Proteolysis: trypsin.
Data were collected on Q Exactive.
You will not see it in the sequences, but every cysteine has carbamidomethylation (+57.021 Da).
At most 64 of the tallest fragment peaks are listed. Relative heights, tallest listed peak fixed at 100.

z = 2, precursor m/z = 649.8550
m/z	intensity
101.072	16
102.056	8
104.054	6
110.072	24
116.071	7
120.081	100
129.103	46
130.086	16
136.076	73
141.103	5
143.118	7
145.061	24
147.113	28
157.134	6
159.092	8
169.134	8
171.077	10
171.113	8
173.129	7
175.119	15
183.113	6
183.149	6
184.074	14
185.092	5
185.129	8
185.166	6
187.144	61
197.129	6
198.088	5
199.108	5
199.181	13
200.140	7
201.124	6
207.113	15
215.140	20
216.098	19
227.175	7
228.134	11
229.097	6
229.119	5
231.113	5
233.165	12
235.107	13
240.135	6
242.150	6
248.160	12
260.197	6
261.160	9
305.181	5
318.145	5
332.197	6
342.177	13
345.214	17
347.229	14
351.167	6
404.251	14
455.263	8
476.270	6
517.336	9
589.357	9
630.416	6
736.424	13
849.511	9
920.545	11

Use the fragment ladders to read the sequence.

The precursor at m/z 649.8550, charge 2+, has a neutral mass of 1297.695 Da.

y ladder, starting at 19.018 for water plus a proton, read from the C-terminus:
y1 147.113: +128.095 = K
y2 260.197: +113.084 = L/I
y3 347.229: +87.032 = S
y4 476.270: +129.041 = E
y5 589.357: +113.087 = L/I
y6 736.424: +147.067 = F
y7 849.511: +113.087 = L/I
y8 920.545: +71.034 = A
Delta (MH+ - last y): 378.16 = an open gap

b ladder, read from the N-terminal end, beginning with a proton (1.007):
b2 145.061: +144.054 = a mass that would fit G + S
b3 216.098: +71.037 = A

Joining the ladders at b 216.098 and y 920.545: 163.07 = Y

Sequence with mass gaps: [144.054 Da]AYALFLESLK. L = Leu or Ile.

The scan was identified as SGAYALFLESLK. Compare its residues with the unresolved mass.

144.054 = SG (calculated 144.053)
Its calculated mass is 1297.692 Da, and the precursor gives 1297.695.

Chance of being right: 0.99
Peak assignments: 102.056 = imm E | 120.081 = imm F | 129.103 = y1-H2O | 130.086 = y1-NH3 | 136.076 = imm Y | 145.061 = b2 | 147.113 = y1 | 198.088 = b3-H2O | 216.098 = b3 | 260.197 = y2 | 332.197 = internal ALF | 347.229 = y3 | 476.270 = y4 | 589.357 = y5 | 736.424 = y6 | 849.511 = y7 | 920.545 = y8